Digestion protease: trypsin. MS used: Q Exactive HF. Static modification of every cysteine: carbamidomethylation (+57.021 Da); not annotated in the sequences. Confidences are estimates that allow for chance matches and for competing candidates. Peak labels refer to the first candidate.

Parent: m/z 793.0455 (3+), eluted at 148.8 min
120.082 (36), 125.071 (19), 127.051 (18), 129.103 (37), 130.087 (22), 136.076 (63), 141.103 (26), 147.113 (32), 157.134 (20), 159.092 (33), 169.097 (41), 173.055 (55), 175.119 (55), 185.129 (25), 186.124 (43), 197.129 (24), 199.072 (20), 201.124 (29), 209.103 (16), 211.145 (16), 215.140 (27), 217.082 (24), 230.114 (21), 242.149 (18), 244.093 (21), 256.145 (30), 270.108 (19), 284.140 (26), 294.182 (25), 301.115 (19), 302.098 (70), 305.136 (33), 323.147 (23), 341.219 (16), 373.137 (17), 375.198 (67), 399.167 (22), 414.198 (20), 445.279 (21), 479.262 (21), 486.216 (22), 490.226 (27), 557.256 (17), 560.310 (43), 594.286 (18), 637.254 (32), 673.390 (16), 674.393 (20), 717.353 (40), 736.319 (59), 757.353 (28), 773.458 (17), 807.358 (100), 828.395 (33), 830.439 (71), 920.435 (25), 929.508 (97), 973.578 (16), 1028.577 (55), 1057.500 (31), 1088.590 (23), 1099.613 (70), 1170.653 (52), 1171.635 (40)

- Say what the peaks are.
  147.113 [y1]; 294.182 [y2]; 479.262 [y4]; 594.286 [y5]; 757.353 [y6]; 828.395 [y7]; 1057.500 [y9]; 209.103 [b2]; 323.147 [b3]; 637.254 [b6]; 736.319 [b7]; 807.358 [b8]; 920.435 [b9]; 129.103 [y1-H2O]; 130.087 [y1-NH3]; 305.136 [b3-H2O]; 301.115 [int(DNA)]; 341.219 [int(GVAI)]; 120.082 [F immonium]; 136.076 [Y immonium]

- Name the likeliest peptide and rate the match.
  HANPCGVAIADTLTQAYDNAFK - confident